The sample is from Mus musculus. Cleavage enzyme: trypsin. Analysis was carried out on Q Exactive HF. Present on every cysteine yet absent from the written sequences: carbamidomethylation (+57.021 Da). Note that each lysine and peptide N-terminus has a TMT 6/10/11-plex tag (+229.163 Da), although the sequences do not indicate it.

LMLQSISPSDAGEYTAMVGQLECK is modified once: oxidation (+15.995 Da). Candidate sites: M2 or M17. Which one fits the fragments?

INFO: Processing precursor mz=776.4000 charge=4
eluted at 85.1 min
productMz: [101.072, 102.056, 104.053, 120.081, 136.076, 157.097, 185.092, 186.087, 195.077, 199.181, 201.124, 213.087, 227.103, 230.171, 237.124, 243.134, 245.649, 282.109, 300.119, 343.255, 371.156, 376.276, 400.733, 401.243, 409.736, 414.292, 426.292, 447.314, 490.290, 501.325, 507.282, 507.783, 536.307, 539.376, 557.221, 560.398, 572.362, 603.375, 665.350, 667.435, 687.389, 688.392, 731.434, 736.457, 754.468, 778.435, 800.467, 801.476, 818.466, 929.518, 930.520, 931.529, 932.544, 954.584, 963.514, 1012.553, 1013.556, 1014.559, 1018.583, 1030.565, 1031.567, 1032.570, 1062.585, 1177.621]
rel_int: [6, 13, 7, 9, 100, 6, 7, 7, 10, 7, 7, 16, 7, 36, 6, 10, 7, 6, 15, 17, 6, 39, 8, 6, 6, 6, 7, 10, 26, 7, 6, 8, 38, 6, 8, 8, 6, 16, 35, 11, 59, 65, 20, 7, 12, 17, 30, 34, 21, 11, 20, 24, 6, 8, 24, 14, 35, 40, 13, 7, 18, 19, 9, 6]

M2 is the modified position, so the peptide reads LM[Oxidation]LQSISPSDAGEYTAMVGQLECK. Take b2 at 490.290, b4 at 731.434 and b5 at 818.466: this evidence fits M2 and not M17.

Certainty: near certain
Ions assigned: 136.076 (Y immonium); 376.276 (y1); 536.307 (y2); 230.171 (tag ion); 665.350 (y3); 490.290 (b2); 963.514 (y6); 818.466 (b5); 731.434 (b4); 343.255 (b1); 778.435 (y4); 603.375 (b3); 300.119 (int. PSD); 102.056 (E immonium); 1018.583 (b7); 754.468 (b5-CH4SO); 667.435 (b4-CH4SO); 1062.585 (y7); 954.584 (b7-CH4SO); 557.221 (int. PSDAGE); 426.292 (b2-CH4SO); 104.053 (M immonium); 101.072 (Q immonium); 371.156 (int. PSDA); 539.376 (b3-CH4SO); 282.109 (int. PSD-H2O)